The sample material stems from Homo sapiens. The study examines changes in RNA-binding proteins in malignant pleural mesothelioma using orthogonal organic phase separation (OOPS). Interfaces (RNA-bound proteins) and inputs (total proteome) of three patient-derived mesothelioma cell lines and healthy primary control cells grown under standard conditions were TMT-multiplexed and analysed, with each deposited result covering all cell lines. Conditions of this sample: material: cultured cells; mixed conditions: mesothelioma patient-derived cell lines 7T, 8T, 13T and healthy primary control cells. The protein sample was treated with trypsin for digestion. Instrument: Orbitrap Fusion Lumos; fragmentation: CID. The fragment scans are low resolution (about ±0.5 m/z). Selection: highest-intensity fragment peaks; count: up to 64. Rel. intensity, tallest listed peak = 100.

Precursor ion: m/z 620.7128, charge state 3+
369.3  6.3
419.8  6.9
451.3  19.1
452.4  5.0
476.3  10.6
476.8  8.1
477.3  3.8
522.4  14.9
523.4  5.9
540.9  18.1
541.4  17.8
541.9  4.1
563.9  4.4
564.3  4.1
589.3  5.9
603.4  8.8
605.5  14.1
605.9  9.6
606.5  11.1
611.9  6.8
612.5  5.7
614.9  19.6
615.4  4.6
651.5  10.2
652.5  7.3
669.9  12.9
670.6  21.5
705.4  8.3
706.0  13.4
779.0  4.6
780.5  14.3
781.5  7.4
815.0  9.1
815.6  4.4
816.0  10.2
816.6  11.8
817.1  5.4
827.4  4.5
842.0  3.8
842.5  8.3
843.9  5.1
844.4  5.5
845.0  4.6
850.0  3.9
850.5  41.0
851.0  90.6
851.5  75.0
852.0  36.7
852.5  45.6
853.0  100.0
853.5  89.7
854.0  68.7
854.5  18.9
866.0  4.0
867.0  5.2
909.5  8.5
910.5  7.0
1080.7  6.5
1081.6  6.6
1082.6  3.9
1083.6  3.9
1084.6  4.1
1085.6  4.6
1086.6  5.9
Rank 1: (tmtpro)-K(tmtpro)TLEEEAK(tmtpro)
ID confidence: 90%
Formula: C64[13C]21H145N13[15N]6O25; Protein: Myosin-9 (MYH9, P35579); Protein positions: 1174-1181; Organism: Homo sapiens; Stretches of unproven order: K1-L3
Annotated peaks: [(614.9, "prec-H2O 3+"), (451.3, "y1"), (540.9, "b4 2+"), (522.4, "y2"), (780.5, "y4"), (605.5, "b5 2+"), (669.9, "b6 2+"), (476.3, "b3 2+"), (651.5, "y3"), (909.5, "y5"), (705.4, "b7 2+"), (781.5, "y4 13C"), (1080.7, "b4"), (523.4, "y2 13C"), (452.4, "y1 13C")]